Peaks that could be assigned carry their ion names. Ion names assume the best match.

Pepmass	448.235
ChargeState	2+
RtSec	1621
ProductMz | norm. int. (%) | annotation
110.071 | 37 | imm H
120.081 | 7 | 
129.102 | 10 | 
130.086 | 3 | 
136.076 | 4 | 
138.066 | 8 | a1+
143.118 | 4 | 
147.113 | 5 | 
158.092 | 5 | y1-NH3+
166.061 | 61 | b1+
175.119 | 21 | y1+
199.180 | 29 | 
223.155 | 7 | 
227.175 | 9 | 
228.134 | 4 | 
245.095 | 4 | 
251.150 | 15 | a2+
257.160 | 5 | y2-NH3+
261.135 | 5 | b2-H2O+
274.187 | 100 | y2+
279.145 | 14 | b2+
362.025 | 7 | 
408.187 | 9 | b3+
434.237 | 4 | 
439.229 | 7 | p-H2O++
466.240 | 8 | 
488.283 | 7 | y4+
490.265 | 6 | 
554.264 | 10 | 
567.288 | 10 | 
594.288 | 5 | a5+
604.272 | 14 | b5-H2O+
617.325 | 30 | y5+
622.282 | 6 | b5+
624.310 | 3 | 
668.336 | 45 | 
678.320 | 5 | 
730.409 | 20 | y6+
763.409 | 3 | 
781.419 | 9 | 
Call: [Formyl]-HLEVDVR (confidence 90%)
Modified residues: formylation on the N-terminus
Molecular formula: C38H62N12O13
Calculated mass: 894.4559 Da
Matched intensity: 65%

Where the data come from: Peptides were produced with trypsin as the protease. Acquisition was done on Q Exactive HF-X.